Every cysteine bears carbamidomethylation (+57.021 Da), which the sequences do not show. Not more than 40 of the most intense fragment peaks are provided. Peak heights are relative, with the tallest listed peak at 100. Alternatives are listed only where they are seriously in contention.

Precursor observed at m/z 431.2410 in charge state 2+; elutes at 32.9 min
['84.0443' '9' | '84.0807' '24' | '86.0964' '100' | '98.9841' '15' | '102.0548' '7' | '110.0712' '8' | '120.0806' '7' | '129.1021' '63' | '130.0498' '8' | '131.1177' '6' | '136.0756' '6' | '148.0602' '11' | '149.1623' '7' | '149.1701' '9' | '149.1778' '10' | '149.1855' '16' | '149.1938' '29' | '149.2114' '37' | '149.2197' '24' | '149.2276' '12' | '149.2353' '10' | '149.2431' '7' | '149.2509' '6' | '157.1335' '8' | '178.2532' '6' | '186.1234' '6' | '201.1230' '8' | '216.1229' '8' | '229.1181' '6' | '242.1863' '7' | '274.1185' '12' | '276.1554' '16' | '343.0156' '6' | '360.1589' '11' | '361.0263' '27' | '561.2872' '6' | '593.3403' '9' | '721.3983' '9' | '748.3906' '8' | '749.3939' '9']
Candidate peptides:
1. IDMLLKE - leaning
2. IDLMIKE - doubtful
Neutral mass: 860.467 Da
Ions assigned (first sequence): immonium E-H2O 84.0443; immonium K-NH3 84.0807; immonium L/I 86.0964; immonium E 102.0548; y1-H2O 130.0498; y1 148.0602; a2 201.1230; b2 229.1181; y2 276.1554; b3 360.1589; y6 748.3906

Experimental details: The sample comes from Homo sapiens. Sample conditions: material: cell lysate affinity pull-down; extract: anti-HA pull-down. Digestion enzyme: Glu-C. Instrument and fragmentation method: Orbitrap Fusion Lumos, HCD.